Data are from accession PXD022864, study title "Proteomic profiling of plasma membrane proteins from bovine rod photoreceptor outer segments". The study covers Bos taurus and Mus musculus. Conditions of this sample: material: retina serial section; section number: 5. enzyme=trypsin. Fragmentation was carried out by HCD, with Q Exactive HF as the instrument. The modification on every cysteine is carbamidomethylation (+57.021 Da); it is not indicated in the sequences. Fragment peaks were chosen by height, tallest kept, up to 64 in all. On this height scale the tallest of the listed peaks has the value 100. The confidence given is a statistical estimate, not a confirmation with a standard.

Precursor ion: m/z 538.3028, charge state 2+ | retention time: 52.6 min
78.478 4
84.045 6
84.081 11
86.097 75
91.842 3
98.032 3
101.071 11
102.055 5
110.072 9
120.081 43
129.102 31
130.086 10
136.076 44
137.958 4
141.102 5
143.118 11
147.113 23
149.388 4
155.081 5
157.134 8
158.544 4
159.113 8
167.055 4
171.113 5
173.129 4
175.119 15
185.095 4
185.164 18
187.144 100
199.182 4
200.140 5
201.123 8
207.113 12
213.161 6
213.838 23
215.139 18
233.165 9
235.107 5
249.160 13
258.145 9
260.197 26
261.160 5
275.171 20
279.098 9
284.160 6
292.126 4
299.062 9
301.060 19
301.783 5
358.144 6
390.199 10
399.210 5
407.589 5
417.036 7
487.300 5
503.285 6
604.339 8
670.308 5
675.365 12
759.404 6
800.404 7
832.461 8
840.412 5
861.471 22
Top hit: TISVATLDGAK (99%)
Molecular formula: C46H82N12O17
Monoisotopic mass: 1074.5921 Da
Intensity explained: 48%
Protein match: Very low-density lipoprotein receptor (Vldlr, P98156)
Position in protein: 536-546
Taxon: Mus musculus
Measured neutral mass: 1074.591 Da
Labelled peaks: 84.081 = imm K-NH3 | 86.097 = imm L/I | 129.102 = y1-H2O | 130.086 = y1-NH3 | 143.118 = internal VA-CO | 147.113 = y1 | 171.113 = internal VA | 187.144 = a2 | 200.140 = y2-H2O | 201.123 = y2-NH3 | 215.139 = b2 | 258.145 = y3-NH3 | 275.171 = y3 | 284.160 = b3-H2O | 390.199 = y4 | 503.285 = y5 | 604.339 = y6 | 675.365 = y7 | 861.471 = y9